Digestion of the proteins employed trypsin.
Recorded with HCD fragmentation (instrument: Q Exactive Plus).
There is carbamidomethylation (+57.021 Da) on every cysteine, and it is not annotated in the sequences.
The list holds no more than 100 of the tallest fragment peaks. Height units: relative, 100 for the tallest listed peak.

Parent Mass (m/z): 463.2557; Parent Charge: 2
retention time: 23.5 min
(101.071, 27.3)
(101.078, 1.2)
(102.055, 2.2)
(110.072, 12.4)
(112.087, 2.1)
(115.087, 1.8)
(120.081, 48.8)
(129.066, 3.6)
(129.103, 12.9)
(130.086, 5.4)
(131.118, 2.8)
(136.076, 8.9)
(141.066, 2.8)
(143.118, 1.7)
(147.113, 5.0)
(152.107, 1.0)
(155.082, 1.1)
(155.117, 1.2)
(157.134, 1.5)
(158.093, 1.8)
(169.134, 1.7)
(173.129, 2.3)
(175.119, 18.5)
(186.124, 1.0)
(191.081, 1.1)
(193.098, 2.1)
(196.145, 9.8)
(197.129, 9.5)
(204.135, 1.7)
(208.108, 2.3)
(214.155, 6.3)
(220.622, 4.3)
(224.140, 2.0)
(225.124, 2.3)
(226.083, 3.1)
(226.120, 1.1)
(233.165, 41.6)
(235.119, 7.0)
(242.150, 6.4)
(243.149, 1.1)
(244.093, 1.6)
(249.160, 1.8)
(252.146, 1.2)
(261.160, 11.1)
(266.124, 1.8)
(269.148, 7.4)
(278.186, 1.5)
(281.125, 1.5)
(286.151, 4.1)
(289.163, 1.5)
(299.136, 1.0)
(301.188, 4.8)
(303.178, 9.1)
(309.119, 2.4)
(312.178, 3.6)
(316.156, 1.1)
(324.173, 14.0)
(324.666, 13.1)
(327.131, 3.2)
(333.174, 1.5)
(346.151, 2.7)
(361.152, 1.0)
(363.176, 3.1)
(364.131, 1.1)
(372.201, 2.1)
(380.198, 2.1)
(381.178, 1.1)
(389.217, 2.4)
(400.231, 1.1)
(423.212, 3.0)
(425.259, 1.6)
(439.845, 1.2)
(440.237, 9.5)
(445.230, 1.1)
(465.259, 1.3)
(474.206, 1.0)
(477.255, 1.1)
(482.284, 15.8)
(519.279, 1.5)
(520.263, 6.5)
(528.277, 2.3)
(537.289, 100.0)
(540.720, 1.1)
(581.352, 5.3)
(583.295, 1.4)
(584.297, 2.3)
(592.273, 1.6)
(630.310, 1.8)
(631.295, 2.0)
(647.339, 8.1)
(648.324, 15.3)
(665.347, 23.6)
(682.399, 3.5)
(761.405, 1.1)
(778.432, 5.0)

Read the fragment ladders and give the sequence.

Given a precursor m/z of 463.2557 and a charge of 2+, the neutral mass equals 924.497 Da.

Start at 19.018 (water plus a proton) and follow the y series from the C-terminus:
y1 175.119: +156.101 = R
y2 303.178: +128.059 = Q
y3 440.237: +137.059 = H
y4 537.289: +97.052 = P
y5 665.347: +128.058 = Q
y6 778.432: +113.085 = L/I
Delta mass, final y ion to intact peptide (MH+): 147.07 = F

b-ion ladder, read starting at the N-terminus, from a single proton (1.007):
b2 261.160: +260.153 = maybe F + L/I; order not shown
b3 389.217: +128.057 = Q

matched_peptide = FLQPHQR; calculated_mass = 924.493 Da. The ladders do not distinguish L from I.

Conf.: firm, 99%
Peaks accounted for: 175.12 [y1]; 303.18 [y2]; 440.24 [y3]; 537.29 [y4]; 269.15 [y4 2+]; 665.35 [y5]; 333.17 [y5 2+]; 778.43 [y6]; 261.16 [b2]; 389.22 [b3]; 158.09 [y1-NH3]; 286.15 [y2-NH3]; 423.21 [y3-NH3]; 519.28 [y4-H2O]; 520.26 [y4-NH3]; 648.32 [y5-NH3]; 324.67 [y5-NH3 2+]; 761.41 [y6-NH3]; 243.15 [b2-H2O]; 233.17 [a2]; 214.16 [int(LQ-CO)]; 226.12 [int(QP)]; 235.12 [int(PH)]; 242.15 [int(LQ)]; 266.12 [int(HQ)]; 363.18 [int(QPH)]; 101.07 [Imm-Q]; 110.07 [Imm-H]; 112.09 [Imm-R-NH3]; 120.08 [Imm-F]